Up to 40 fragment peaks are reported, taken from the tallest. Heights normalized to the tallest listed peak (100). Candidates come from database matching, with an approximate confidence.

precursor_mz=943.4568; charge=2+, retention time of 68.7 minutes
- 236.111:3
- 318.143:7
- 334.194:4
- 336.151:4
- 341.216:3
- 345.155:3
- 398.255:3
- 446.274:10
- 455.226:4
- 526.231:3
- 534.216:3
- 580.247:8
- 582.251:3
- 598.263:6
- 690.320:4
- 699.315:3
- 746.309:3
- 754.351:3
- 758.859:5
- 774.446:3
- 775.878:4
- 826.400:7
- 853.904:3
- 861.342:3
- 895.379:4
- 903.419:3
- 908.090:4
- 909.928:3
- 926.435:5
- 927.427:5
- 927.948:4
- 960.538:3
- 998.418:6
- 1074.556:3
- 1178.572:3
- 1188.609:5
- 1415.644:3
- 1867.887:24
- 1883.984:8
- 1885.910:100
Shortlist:
#1 YATFNTNDANTNLLWK (prob. 90%)
Modifications: none; Molecular formula: C85H124N22O27; Precursor error: -0.8 ppm; Bond coverage: 7 of 15; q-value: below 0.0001; From protein: TonB-dependent receptor (Fjoh_0249, A5FND5); Location: 172-187; Observed mass: 1884.899 Da; Residues the ladder does not order: Y1-A2, F4-T6, D8-A9, T11-L13, L14-K16
Marked peaks: 446.274: y3 | 580.247: b5-NH3 | 826.400: y14^2 | 318.143: b3-H2O | 998.418: b9 | 1188.609: y10 | 336.151: b3 | 775.878: y13^2 | 1074.556: y9 | 774.446: y6

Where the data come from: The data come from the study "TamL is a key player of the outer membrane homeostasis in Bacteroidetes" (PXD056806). The sample derives from Flavobacterium johnsoniae. The sample: medium: CYE medium. The peptides result from digestion with trypsin. Mass spectrometer: timsTOF Pro.